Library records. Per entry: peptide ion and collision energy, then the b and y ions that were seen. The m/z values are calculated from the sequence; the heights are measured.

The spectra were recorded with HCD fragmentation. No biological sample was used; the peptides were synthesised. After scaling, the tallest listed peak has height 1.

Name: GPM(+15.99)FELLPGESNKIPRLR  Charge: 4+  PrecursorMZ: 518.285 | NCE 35
155.081 0.040 b2,
175.119 0.050 y1,
288.203 0.010 y2,
302.117 0.040 b3,
422.914 0.730 y11 3+,
448.793 0.020 y7 2+,
449.185 0.030 b4,
492.309 0.130 y8 2+,
541.357 0.050 y4,
556.830 0.070 y9 2+,
578.228 0.100 b5,
585.341 0.390 y10 2+,
633.867 1.000 y11 2+,
654.441 0.010 y5,
690.410 0.020 y12 2+,
691.312 0.130 b6,
804.396 0.010 b7

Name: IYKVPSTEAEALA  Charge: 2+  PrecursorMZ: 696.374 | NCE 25
203.139 0.370 y2,
274.176 0.070 y3,
277.155 0.160 b2,
403.219 0.030 y4,
405.250 0.130 b3,
459.750 0.030 b8 2+,
474.256 0.020 y5,
495.269 0.140 b9 2+,
504.318 0.390 b4,
559.790 0.680 b10 2+,
595.309 1.000 b11 2+,
601.371 0.030 b5,
603.298 0.010 y6,
639.832 0.020 y12 2+,
651.851 0.290 b12 2+,
688.403 0.020 b6,
789.451 0.030 b7,
888.431 0.180 y9,
918.493 0.080 b8,
987.499 0.060 y10,
989.530 0.070 b9,
1115.594 0.090 y11,
1118.573 0.150 b10,
1189.610 0.670 b11,
1278.658 0.020 y12

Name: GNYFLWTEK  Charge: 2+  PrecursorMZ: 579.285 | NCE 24
147.113 0.060 y1,
172.072 0.420 b2,
276.155 0.060 y2,
335.135 0.330 b3,
377.203 0.260 y3,
412.221 0.020 y6 2+,
482.203 0.070 b4,
493.753 0.200 y7 2+,
550.774 0.020 y8 2+,
563.282 0.570 y4,
595.287 0.060 b5,
676.366 1.000 y5,
781.367 0.030 b6,
823.435 0.930 y6,
986.498 0.530 y7

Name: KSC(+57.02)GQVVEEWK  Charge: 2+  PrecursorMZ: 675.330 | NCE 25
147.113 0.320 y1,
216.134 0.130 b2,
333.192 1.000 y2,
376.165 0.060 b3,
380.195 0.020 b7 2+,
433.186 0.020 b4,
462.235 0.220 y3,
509.237 0.070 b9 2+,
561.245 0.060 b5,
567.766 0.060 y9 2+,
591.277 0.240 y4,
602.277 0.070 b10 2+,
611.282 0.060 y10 2+,
660.313 0.190 b6,
690.346 0.220 y5,
759.382 0.220 b7,
789.414 0.130 y6,
888.424 0.240 b8,
917.473 0.030 y7,
974.494 0.170 y8,
1017.467 0.790 b9,
1134.525 0.250 y9,
1203.546 0.280 b10,
1221.557 0.710 y10

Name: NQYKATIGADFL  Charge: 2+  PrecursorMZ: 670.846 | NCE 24
132.102 0.090 y1,
243.109 0.470 b2,
279.170 0.570 y2,
394.197 0.100 y3,
406.172 0.140 b3,
438.732 0.020 b8 2+,
465.234 0.030 y4,
474.251 0.060 b9 2+,
522.256 0.110 y5,
531.764 1.000 b10 2+,
534.267 0.040 b4,
605.304 0.260 b5,
635.340 0.080 y6,
706.352 0.110 b6,
736.388 0.020 y7,
807.425 0.010 y8,
819.436 0.190 b7,
876.457 0.040 b8,
935.520 0.070 y9,
947.495 0.110 b9,
1062.521 0.630 b10,
1098.583 0.220 y10,
1209.590 0.060 b11

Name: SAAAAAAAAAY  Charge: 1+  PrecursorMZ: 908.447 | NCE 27
230.114 0.040 b3,
253.118 0.020 y2,
301.151 0.130 b4,
324.155 0.020 y3,
372.188 0.330 b5,
443.225 0.640 b6,
466.230 0.020 y5,
514.262 0.930 b7,
537.267 0.020 y6,
585.299 1.000 b8,
656.336 0.630 b9,
727.373 0.120 b10

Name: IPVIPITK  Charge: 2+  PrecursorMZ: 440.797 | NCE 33
147.113 0.110 y1,
211.144 0.170 b2,
248.160 0.310 y2,
310.213 0.210 b3,
361.245 0.040 y3,
384.255 0.780 y7 2+,
423.297 0.020 b4,
458.297 1.000 y4,
520.349 0.050 b5,
571.381 0.510 y5,
670.450 0.310 y6,
767.503 0.200 y7

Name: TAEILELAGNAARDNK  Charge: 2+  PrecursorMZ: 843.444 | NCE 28
147.113 0.090 y1,
173.092 0.160 b2,
261.156 0.320 y2,
302.135 0.800 b3,
376.183 0.080 y3,
415.219 0.540 b4,
515.275 0.030 y10 2+,
528.303 0.280 b5,
532.284 0.090 y4,
579.797 0.070 y11 2+,
603.321 0.120 y5,
636.339 0.180 y12 2+,
657.345 0.470 b6,
674.358 0.100 y6,
692.881 0.290 y13 2+,
757.402 0.310 y14 2+,
770.429 0.200 b7,
788.401 0.190 y7,
792.921 0.040 y15 2+,
841.467 0.110 b8,
845.422 1.000 y8,
916.460 0.960 y9,
1012.531 0.120 b10,
1029.544 0.620 y10,
1083.568 0.050 b11,
1158.586 0.720 y11,
1271.670 0.470 y12,
1310.706 0.080 b13,
1384.754 0.090 y13,
1425.733 0.270 b14,
1513.797 0.030 y14,
1539.776 0.060 b15

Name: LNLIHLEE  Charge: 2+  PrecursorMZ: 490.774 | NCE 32
148.060 0.370 y1,
228.134 0.880 b2,
277.103 0.050 y2,
341.218 0.210 b3,
390.187 0.050 y3,
454.302 0.030 b4,
527.246 1.000 y4,
591.361 0.360 b5,
640.330 0.290 y5,
704.445 0.030 b6,
753.414 0.380 y6,
867.457 0.490 y7

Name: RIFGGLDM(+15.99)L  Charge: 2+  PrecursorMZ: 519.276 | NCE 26
132.102 0.130 y1,
270.192 0.100 b2,
279.137 0.230 y2,
322.698 0.020 b6 2+,
380.211 0.190 b7 2+,
394.164 0.100 y3,
417.261 0.160 b3,
453.729 0.310 b8 2+,
474.282 0.060 b4,
507.248 0.020 y4,
531.304 0.140 b5,
564.270 0.010 y5,
621.291 0.030 y6,
644.388 0.440 b6,
759.415 1.000 b7,
768.360 0.040 y7,
906.450 0.510 b8

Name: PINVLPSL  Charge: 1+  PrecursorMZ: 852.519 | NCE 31
211.144 0.110 b2,
316.187 0.130 y3,
325.187 0.610 b3,
424.255 1.000 b4,
429.271 0.080 y4,
537.340 0.230 b5,
634.392 0.020 b6

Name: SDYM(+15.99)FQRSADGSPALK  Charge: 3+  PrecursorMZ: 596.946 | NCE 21
147.113 0.079 y1,
203.066 0.316 b2,
366.130 0.224 b3,
428.287 0.079 y4,
472.700 0.224 b7 2+,
501.272 0.408 y10 2+,
513.165 0.276 b4,
516.216 0.171 b8 2+,
551.735 0.224 b9 2+,
565.302 0.329 y11 2+,
572.340 0.276 y6,
609.248 0.171 b10 2+,
638.836 1.000 y12 2+,
660.233 0.066 b5,
687.367 0.711 y7,
712.354 0.750 y13 2+,
758.404 0.132 y8,
788.292 0.039 b6,
793.885 0.908 y14 2+,
845.436 0.197 y9,
851.399 0.171 y15 2+